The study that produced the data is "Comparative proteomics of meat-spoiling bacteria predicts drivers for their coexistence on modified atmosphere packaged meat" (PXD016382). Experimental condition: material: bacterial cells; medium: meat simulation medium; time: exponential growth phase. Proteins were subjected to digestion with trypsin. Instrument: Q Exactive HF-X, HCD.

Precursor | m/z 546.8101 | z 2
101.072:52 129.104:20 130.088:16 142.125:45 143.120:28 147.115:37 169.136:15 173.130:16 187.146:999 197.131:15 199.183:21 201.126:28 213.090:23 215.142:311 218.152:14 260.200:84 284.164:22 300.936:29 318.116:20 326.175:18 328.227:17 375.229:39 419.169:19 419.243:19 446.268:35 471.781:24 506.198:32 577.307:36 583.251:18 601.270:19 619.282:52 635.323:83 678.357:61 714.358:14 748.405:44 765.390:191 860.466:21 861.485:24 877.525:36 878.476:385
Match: TILSTMADIK (prob. 99%)
Modified residues: none
Calculated monoisotopic mass: 1091.5896 Da
Precursor error: +14.6 ppm
Backbone bonds with an ion: 8 of 9
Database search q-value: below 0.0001
Protein: Glutamate--tRNA ligase (gltX, A0ABM9V7U8)
Position in protein: 484-493
Species: Leuconostoc gasicomitatum
Observed mass: 1091.606 Da
Order taken from the database: T1-I2
Annotated peaks: 187.146 -> a(2); 878.476 -> y(8); 215.142 -> b(2); 765.390 -> y(7); 260.200 -> y(2); 678.357 -> y(6); 375.229 -> y(3); 147.115 -> y(1); 577.307 -> y(5); 446.268 -> y(4); 201.126 -> internal LS; 860.466 -> y(8)-H2O; 318.116 -> internal MAD; 129.104 -> y(1)-H2O; 328.227 -> b(3); 173.130 -> internal LS-CO; 130.088 -> y(1)-NH3; 197.131 -> b(2)-H2O